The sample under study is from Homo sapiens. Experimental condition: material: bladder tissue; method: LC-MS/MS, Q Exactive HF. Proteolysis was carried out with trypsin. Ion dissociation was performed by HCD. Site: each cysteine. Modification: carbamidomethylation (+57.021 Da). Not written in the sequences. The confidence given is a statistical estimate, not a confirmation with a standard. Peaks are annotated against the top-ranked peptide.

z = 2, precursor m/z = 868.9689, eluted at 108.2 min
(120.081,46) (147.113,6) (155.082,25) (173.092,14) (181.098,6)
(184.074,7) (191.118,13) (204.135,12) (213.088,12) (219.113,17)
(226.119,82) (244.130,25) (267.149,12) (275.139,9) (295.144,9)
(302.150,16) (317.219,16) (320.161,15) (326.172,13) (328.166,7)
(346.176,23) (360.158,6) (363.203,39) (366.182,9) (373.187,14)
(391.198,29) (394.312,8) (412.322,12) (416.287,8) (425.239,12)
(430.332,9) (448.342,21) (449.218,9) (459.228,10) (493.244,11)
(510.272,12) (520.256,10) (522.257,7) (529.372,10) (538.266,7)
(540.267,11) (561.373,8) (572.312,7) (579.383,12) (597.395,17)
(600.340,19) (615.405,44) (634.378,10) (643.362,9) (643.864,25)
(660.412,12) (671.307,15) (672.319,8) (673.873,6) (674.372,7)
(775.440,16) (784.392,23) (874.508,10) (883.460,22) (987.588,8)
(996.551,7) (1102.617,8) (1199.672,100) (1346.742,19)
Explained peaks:
mz,ion
147.113,y1 +K
204.135,y2 +G
317.219,y3 +L
416.287,y4 +V
529.372,y5 +L
660.412,y6 +M
775.440,y7 +N(deam)
874.508,y8 +V
987.588,y9 +L
1102.617,y10 +D
1199.672,y11 +P
600.340,y11^2
1346.742,y12 +F
673.873,y12^2
173.092,b2 +AT
244.130,b3 +A
391.198,b4 +F
538.266,b5 +F
155.082,b2-H2O
226.119,b3-H2O
373.187,b4-H2O
520.256,b5-H2O
363.203,a4
510.272,a5
191.118,internal AF-CO
213.088,internal PD
219.113,internal AF
267.149,internal FF-CO
295.144,internal FF
302.150,internal TAF-H2O
320.161,internal TAF
326.172,internal PDL
360.158,internal FPD
366.182,internal AFF
425.239,internal PDLV
459.228,internal LVN(deam)M
540.267,internal PDLVN(deam)
671.307,internal PDLVN(deam)M
120.081,imm. F
674.372,y12^2 iso1
Peptide candidates:
- ATAFFPDLVN(deam)MLVLGK (prob. 0.99)
Theoretical neutral mass: 1735.9219 Da
Backbone bonds with an ion: 14 of 15
Protein: Protein-arginine deiminase type-3 (PADI3, Q9ULW8)
Position in protein: 580-595
Neutral mass: 1735.923 Da